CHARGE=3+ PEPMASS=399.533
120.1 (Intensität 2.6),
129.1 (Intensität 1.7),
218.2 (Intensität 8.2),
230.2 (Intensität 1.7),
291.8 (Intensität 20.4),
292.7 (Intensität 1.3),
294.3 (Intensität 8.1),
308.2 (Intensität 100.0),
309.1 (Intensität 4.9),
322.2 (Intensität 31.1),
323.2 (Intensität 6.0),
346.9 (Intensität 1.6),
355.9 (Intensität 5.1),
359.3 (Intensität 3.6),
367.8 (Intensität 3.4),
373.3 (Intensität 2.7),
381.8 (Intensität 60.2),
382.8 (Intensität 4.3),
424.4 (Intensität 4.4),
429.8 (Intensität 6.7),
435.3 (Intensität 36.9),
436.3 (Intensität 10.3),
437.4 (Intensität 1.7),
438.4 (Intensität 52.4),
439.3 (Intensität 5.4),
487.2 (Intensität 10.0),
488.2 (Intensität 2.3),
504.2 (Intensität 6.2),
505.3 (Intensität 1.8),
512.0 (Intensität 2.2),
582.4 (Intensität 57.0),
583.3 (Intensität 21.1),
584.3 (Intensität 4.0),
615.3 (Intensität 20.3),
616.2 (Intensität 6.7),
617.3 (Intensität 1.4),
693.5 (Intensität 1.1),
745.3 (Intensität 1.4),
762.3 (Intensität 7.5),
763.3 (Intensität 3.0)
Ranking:
1. HEGYQFIFR: 0.99
Calculated mass: 1195.5774 Da
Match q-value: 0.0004
Precursor neutral mass: 1195.577 Da
Residues whose order the peaks leave open: H1-Y4
Fragment annotation:
y2: 322.2
y3: 435.3
y3 2+: 218.2
y4: 582.4
y4 2+: 291.8
y5 2+: 355.9
b4: 487.2
b5: 615.3
b5 2+: 308.2
b6: 762.3
b6 2+: 381.8
b7 2+: 438.4
b8 2+: 512.0
imm(F): 120.1
y3 iso1: 436.3
b4 iso1: 488.2
y4 iso1: 583.3
b5 iso1: 616.2
b6 iso1: 763.3

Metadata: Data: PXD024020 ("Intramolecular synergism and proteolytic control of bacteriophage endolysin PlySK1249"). The study covers Streptococcus agalactiae FSL S3-026 and Streptococcus dysgalactiae subsp. equisimilis SK1249. The study examines how the multidomain architecture of the Streptococcus dysgalactiae phage endolysin PlySK1249 (amidase, LysM binding and CHAP endopeptidase domains) contributes to lysis and how host cell wall proteases cleave it. LC-MS/MS was used for three purposes: peptidoglycan digests from the full enzyme and truncated constructs, gel bands of proteolysed endolysin, and size-exclusion fractions of a cell wall protein extract, to identify the proteases. Peptides were generated by digestion with trypsin. Low-resolution MS/MS; allow 0.5 m/z on fragment masses.